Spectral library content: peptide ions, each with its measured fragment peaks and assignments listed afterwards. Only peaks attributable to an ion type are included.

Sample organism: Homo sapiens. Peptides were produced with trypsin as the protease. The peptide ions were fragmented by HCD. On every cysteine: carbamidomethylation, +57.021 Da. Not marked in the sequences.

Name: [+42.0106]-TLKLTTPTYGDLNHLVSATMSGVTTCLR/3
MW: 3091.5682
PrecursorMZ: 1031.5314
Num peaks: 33
215.139 11 int(LT)
367.234 18 b3-H2O
385.244 100 b3
480.316 6 b4-H2O
498.329 17 b4
534.217 6 int(PTYGD)
549.282 5 y4
581.367 7 b5-H2O
599.377 5 b5
650.328 16 y5
682.417 9 b6-H2O
749.399 7 y6
806.420 12 y7
893.450 20 y8
1016.501 6 y19^2+
1024.492 14 y9
1098.036 7 y20^2+
1125.537 23 y10
1148.552 6 y21^2+
1188.093 6 y22-H2O^2+
1188.585 13 y22-NH3^2+
1197.089 70 y22^2+
1247.612 22 y23^2+
1283.608 49 y12
1289.623 7 y24-NH3^2+
1298.135 38 y24^2+
1346.171 5 y25-NH3^2+
1354.676 24 y25^2+
1382.678 41 y13
1495.765 20 y14
1632.833 14 y15
1746.859 8 y16
1859.934 5 y17
Confidence: strong
Alternative assignments: TLK[+42.0106]LTTPTYGDLNHLVSATMSGVTTCLR - very weak

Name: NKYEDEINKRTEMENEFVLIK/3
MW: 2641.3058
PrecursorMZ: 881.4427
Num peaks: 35
199.181 18 int(LI-CO)
213.160 5 int(VL)
225.134 14 b2-H2O
226.118 77 b2-NH3
227.175 10 int(LI)
243.145 54 b2
244.091 5 int(EN)
260.197 46 y2
373.281 29 y3
388.198 13 b3-H2O
389.184 10 b3-NH3
406.207 42 b3
472.351 11 y4
535.252 13 b4
619.419 8 y5
650.275 15 b5
843.430 10 y20^3+
867.433 4 y14-NH3^2+
875.778 33 parent-NH3^3+
932.506 10 y15^2+
997.023 19 y16^2+
1012.453 15 b16^2+
1054.534 21 y17^2+
1077.492 5 b17-NH3^2+
1085.985 26 b17^2+
1110.560 10 y18-NH3^2+
1119.064 42 y18^2+
1127.026 11 b18-NH3^2+
1127.522 18 b18-NH3^2+ M+1
1135.533 33 b18^2+
1183.565 12 b19-NH3^2+
1191.574 7 y19-H2O^2+
1192.081 37 b19^2+
1200.598 100 y19^2+
1352.689 4 y11
Confidence: very strong

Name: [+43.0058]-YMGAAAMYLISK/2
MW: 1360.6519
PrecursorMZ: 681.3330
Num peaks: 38
104.053 29 imm M
129.102 20 y1-H2O
130.086 10 y1-NH3
136.076 84 imm Y
147.113 17 y1
179.081 100 a1
189.069 7 int(MG)
199.181 6 int(LI-CO)
200.103 5 int(GAA)
201.124 9 int(IS)
207.076 85 b1
214.119 9 int(AAA)
216.134 4 y2-H2O
227.176 5 int(LI)
234.145 29 y2
249.160 8 int(YL-CO)
260.106 10 int(MGA)
267.116 27 int(MY-CO)
277.155 10 int(YL)
295.111 13 int(MY)
331.143 6 int(MGAA)
338.117 25 b2
347.229 22 y3
366.148 9 int(AMY)
395.138 61 b3
408.194 9 int(MYL)
460.313 16 y4
466.175 26 b4
479.232 11 int(AMYL)
537.210 18 b5
608.247 14 b6
623.376 18 y5
754.417 22 y6
825.454 35 y7
896.492 38 y8
967.529 13 y9
1024.550 59 y10
1155.589 18 y11
Confidence: very strong

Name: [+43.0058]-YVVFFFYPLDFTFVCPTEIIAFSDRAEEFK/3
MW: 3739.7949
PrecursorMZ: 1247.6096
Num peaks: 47
120.081 10 imm F
129.102 3 y1-H2O
136.076 8 imm Y
147.113 2 y1
179.081 9 a1
183.149 4 int(PL-CO)
201.124 3 int(LD-CO)
207.076 29 b1
211.144 3 int(PL)
229.119 3 int(LD)
247.144 3 int(VF)
267.150 4 int(FF-CO)
278.150 2 a2
294.180 3 y2
295.144 7 int(FF)
306.145 74 b2
326.171 11 int(PLD)
377.221 4 a3
394.213 4 int(VFF)
405.213 100 b3
442.211 4 int(FFF)
473.240 4 int(PLDF)
489.236 2 int(YPLD)
552.282 78 b4
574.288 3 int(PLDFT)
699.350 35 b5
721.356 4 int(PLDFTF)
779.402 7 y6
846.416 6 b6
876.954 2 y15^2+
956.962 4 y16^2+
981.464 5 y8
1080.027 2 y18^2+
1128.537 3 y9
1130.555 4 y19^2+
1199.562 6 y10
1204.086 6 y20^2+
1261.615 3 y21^2+
1312.650 4 y11
1366.663 26 y23^2+
1425.756 2 y12
1448.206 8 y24^2+
1448.697 16 y24^2+ M+1
1521.762 3 y25^2+
1595.267 3 b26^2+
1752.881 7 y15
1912.915 5 y16
Confidence: very strong